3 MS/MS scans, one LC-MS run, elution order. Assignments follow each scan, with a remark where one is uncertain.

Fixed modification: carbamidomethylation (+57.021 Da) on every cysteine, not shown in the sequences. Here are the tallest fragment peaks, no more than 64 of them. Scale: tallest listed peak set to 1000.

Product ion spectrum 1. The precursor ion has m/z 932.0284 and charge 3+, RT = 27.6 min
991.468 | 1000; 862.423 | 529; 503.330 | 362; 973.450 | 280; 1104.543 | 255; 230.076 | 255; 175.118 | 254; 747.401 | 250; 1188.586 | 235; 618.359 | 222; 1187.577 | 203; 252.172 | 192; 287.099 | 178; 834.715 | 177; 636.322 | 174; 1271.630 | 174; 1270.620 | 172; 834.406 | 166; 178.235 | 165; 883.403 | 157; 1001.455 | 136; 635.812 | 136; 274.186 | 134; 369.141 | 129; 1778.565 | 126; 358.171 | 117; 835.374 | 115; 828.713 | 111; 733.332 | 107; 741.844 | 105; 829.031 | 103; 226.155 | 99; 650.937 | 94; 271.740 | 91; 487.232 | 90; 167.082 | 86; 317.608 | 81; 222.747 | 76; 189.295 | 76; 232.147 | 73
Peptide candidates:
* NDGVKES[Phospho]S[Phospho]ES[Phospho]TNTTIEDEDTKVR: very low
* NDGVKES[Phospho]S[Phospho]EST[Phospho]NTTIEDEDTKVR: very low
* NDGVKES[Phospho]SES[Phospho]T[Phospho]NTTIEDEDTKVR: very low
* NDGVKES[Phospho]S[Phospho]ESTNTT[Phospho]IEDEDTKVR: very low
The site of the modification is ambiguous.
Precursor neutral mass: 2793.063 Da
Peak identities (first sequence):
991.468 | 1000 (y(8)); 862.423 | 529 (y(7)); 503.330 | 362 (y(4)); 973.450 | 280 (y(8)-18); 1104.543 | 255 (y(9)); 230.076 | 255 (b(2)); 175.118 | 254 (y(1)); 747.401 | 250 (y(6)); 1188.586 | 235 (y(10)-17); 618.359 | 222 (y(5)); 1187.577 | 203 (y(10)-18); 252.172 | 192 (y(4)(2+)); 287.099 | 178 (b(3)); 834.715 | 177 (?); 636.322 | 174 (?); 1271.630 | 174 (?); 1270.620 | 172 (?); 834.406 | 166 (?); 178.235 | 165 (?); 883.403 | 157 (?); 1001.455 | 136 (?); 635.812 | 136 (?); 274.186 | 134 (y(2)); 369.141 | 129 (b(4)-17); 1778.565 | 126 (?); 358.171 | 117 (?); 835.374 | 115 (?); 828.713 | 111 (?); 733.332 | 107 (?); 741.844 | 105 (?); 829.031 | 103 (?); 226.155 | 99 (?); 650.937 | 94 (?); 271.740 | 91 (?); 487.232 | 90 (y(8)-18(2+)); 167.082 | 86 (?); 317.608 | 81 (?); 222.747 | 76 (?); 189.295 | 76 (?); 232.147 | 73 (?)

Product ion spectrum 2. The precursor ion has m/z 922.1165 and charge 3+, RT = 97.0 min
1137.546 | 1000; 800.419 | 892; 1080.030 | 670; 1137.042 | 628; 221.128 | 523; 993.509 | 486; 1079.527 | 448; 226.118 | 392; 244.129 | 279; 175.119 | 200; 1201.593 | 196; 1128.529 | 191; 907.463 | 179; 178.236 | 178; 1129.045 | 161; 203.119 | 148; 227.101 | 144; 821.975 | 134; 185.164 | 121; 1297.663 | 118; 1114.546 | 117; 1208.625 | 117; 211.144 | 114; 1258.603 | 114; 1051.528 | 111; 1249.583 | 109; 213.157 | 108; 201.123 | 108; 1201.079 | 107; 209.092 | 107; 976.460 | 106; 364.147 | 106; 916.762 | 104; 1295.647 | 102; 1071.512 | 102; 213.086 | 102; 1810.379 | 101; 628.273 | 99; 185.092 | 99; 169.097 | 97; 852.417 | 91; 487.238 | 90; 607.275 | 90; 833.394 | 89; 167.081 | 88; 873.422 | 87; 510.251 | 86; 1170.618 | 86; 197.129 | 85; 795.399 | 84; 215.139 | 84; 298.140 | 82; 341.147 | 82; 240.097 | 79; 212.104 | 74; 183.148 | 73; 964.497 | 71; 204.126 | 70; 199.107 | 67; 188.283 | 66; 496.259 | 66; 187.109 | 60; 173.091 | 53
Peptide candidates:
* TFDKN[Deamidated]GDGTIDFREFICALSITSR: fairly high
Protein: Visinin-like protein 1 (Vsnl1, P62761)
Precursor neutral mass: 2763.328 Da
Stretches of unproven order: T1-F2, G6-D7, G8-D11, F12-I16, C17-I21, T22-S23
Peak identities:
1137.546 | 1000 (y(20)(2+)+i); 800.419 | 892 (y(13)(2+)); 1080.030 | 670 (y(19)(2+)+i); 1137.042 | 628 (y(20)(2+)); 221.128 | 523 (a(2)); 993.509 | 486 (y(17)(2+)); 1079.527 | 448 (y(19)(2+)); 226.118 | 392 (?); 244.129 | 279 (?); 175.119 | 200 (y(1)); 1201.593 | 196 (b(21)(2+)); 1128.529 | 191 (y(20)-17(2+)); 907.463 | 179 (y(8)); 178.236 | 178 (?); 1129.045 | 161 (?); 203.119 | 148 (?); 227.101 | 144 (?); 821.975 | 134 (?); 185.164 | 121 (?); 1297.663 | 118 (?); 1114.546 | 117 (?); 1208.625 | 117 (?); 211.144 | 114 (?); 1258.603 | 114 (y(22)(2+)); 1051.528 | 111 (?); 1249.583 | 109 (y(22)-18(2+)); 213.157 | 108 (?); 201.123 | 108 (?); 1201.079 | 107 (y(21)(2+)); 209.092 | 107 (?); 976.460 | 106 (?); 364.147 | 106 (b(3)); 916.762 | 104 (?); 1295.647 | 102 (?); 1071.512 | 102 (?); 213.086 | 102 (?); 1810.379 | 101 (?); 628.273 | 99 (?); 185.092 | 99 (?); 169.097 | 97 (?); 852.417 | 91 (?); 487.238 | 90 (?); 607.275 | 90 (b(5)); 833.394 | 89 (?); 167.081 | 88 (?); 873.422 | 87 (?); 510.251 | 86 (?); 1170.618 | 86 (?); 197.129 | 85 (?); 795.399 | 84 (?); 215.139 | 84 (?); 298.140 | 82 (?); 341.147 | 82 (?); 240.097 | 79 (?); 212.104 | 74 (?); 183.148 | 73 (?); 964.497 | 71 (?); 204.126 | 70 (?); 199.107 | 67 (?); 188.283 | 66 (?); 496.259 | 66 (?); 187.109 | 60 (?); 173.091 | 53 (?)

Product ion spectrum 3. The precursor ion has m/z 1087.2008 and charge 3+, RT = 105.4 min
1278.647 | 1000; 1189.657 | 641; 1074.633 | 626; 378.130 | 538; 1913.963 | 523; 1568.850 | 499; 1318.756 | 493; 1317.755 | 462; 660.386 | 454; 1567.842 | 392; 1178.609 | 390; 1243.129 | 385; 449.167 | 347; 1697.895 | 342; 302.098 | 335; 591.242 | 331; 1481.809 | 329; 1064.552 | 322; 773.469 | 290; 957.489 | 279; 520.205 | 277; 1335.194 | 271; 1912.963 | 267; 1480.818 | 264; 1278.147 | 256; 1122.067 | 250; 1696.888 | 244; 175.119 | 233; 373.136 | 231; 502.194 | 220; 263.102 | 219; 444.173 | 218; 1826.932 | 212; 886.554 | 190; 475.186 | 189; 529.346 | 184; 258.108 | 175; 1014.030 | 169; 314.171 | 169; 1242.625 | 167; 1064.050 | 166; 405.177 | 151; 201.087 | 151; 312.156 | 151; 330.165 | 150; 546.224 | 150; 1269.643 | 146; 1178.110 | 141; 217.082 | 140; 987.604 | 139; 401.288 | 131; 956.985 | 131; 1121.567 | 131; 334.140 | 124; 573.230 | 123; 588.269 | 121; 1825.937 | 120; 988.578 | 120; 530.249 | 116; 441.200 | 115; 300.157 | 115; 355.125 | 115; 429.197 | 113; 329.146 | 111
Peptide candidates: no peptide assigned
Precursor neutral mass: 3258.581 Da

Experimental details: Sample: Mus musculus. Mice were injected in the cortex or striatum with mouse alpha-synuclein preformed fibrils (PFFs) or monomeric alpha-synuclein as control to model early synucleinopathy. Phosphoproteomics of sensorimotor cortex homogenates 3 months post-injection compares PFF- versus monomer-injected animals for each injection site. The sample: strain: C57; material: sensorimotor cortex homogenate; treatment: alpha-synuclein preformed fibrils; time: 3 months post-injection; extract: phosphopeptide enrichment (PolyMAC). Protein cleavage by trypsin. Mass spectrometer Orbitrap Fusion Lumos, fragmentation HCD.